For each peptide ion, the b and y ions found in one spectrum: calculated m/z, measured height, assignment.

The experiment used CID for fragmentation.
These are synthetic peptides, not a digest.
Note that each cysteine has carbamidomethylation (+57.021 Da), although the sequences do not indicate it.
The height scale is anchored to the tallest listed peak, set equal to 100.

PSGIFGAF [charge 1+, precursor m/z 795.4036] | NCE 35
237.123 ... 1 y2, 242.114 ... 2 b3, 355.198 ... 15 b4, 441.213 ... 9 y4
502.266 ... 27 b5, 554.297 ... 1 y5, 559.287 ... 10 b6, 611.319 ... 5 y6
630.325 ... 100 b7, 698.351 ... 3 y7

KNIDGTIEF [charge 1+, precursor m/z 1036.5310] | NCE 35
356.229 ... 3 b3, 408.213 ... 5 y3, 471.256 ... 100 b4, 509.261 ... 2 y4
528.278 ... 10 b5, 629.325 ... 31 b6, 681.309 ... 6 y6, 742.409 ... 80 b7
794.393 ... 8 y7, 871.452 ... 100 b8, 908.436 ... 24 y8

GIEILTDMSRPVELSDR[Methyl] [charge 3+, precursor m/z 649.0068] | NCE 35
300.155 ... 12 b3, 304.162 ... 3 y2, 366.698 ... 1 y6++, 391.194 ... 9 y3
413.239 ... 17 b4, 415.224 ... 35 y7++, 493.275 ... 68 y8++, 504.278 ... 9 y4
526.324 ... 27 b5, 536.791 ... 24 y9++, 558.790 ... 37 b10++, 602.311 ... 22 y10++
607.316 ... 6 b11++, 627.371 ... 32 b6, 633.320 ... 17 y5, 659.825 ... 48 y11++
710.348 ... 59 y12++, 721.371 ... 7 b13++, 732.389 ... 5 y6, 742.398 ... 6 b7
766.891 ... 86 y13++, 777.913 ... 7 b14++, 821.429 ... 11 b15++, 823.433 ... 58 y14++
829.441 ... 100 y7, 873.439 ... 16 b8, 878.943 ... 13 b16++, 887.954 ... 72 y15++
960.471 ... 16 b9, 985.543 ... 2 y8, 1116.572 ... 15 b10

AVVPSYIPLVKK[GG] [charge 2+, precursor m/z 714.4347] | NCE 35
270.181 ... 2 b3, 389.251 ... 2 y2, 579.848 ... 100 y9++, 617.329 ... 2 b6
629.382 ... 21 y10++, 698.456 ... 14 y5, 730.413 ... 3 b7, 811.540 ... 4 y6
974.603 ... 2 y7, 1158.688 ... 14 y9